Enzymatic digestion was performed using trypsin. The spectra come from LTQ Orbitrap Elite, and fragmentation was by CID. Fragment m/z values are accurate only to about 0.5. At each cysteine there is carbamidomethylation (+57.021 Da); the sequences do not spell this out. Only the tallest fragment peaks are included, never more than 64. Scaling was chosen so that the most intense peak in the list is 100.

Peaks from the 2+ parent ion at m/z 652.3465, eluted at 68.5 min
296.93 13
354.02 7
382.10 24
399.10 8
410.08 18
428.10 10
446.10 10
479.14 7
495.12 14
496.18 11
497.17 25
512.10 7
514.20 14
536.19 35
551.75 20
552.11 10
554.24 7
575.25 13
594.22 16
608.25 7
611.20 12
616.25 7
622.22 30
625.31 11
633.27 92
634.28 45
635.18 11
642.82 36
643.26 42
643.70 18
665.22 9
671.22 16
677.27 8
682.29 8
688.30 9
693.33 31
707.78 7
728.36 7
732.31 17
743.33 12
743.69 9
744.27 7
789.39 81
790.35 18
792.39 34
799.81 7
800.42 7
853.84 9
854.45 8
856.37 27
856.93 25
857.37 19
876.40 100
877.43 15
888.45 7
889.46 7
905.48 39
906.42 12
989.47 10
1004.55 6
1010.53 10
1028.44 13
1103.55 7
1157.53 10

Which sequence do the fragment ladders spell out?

The 2+ precursor at m/z 652.3465 corresponds to a neutral mass of 1302.678 Da.

y fragments, read from the C-terminus, starting with one water and one proton (19.018):
y ion 536.19: +517.17 = an unassigned stretch
y ion 633.27: +97.08 = P
y ion 732.31: +99.04 = V
y ion 789.39: +57.08 = G
y ion 876.40: +87.01 = S
y ion 989.47: +113.07 = L/I
y ion 1103.55: +114.08 = tentatively N, or G + G
From the end of the y ladder to the whole peptide (MH+): 200.14 = a gap consistent with A + E, or L/I + S, or T + V

For the b series, read from the N-terminus and start from a proton (1.007):
b ion 428.10: +427.09 = an unassigned stretch
b ion 671.22: +243.12 = a gap consistent with D + K/Q, or E + N, or G + W, or R + S
b ion 1028.44: +357.22 = an unassigned stretch
b ion 1157.53: +129.09 = E
Remaining mass between the last b ion and MH+ - H2O: 128.15 = K/Q

Across the two ladders, b 1028.44 to the complement of y 536.19: 259.94 = a gap consistent with E + M, or F + L/I, or L/I + M(+15.99), or P + Y

What the steps support is [gap 200.14][gap 114.08]LSGVP[gap 259.94]E(K/Q); they leave the rest open. L = Leu or Ile.

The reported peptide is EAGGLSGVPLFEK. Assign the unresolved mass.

EA accounts for the 200.14 gap (calc. 200.080).
GG accounts for the 114.08 gap (calc. 114.043).
LF accounts for the 259.94 gap (calc. 260.152).
Calculated mass 1302.682 Da; observed 1302.678 Da.

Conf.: very high
Fragment ions: y4 = 536.19 | y5 = 633.27 | y6 = 732.31 | y7 = 789.39 | y8 = 876.40 | y9 = 989.47 | y9++ = 495.12 | y11 = 1103.55 | b5 = 428.10 | b8 = 671.22 | b11 = 1028.44 | b12 = 1157.53 | y5-NH3 = 616.25 | b4-H2O = 296.93 | b5-H2O = 410.08 | b6-H2O = 497.17 | b7-H2O = 554.24 | b11-H2O = 1010.53 | p-H2O++ = 643.26 | y5 iso1 = 634.28 | y7 iso1 = 790.35 | y8 iso1 = 877.43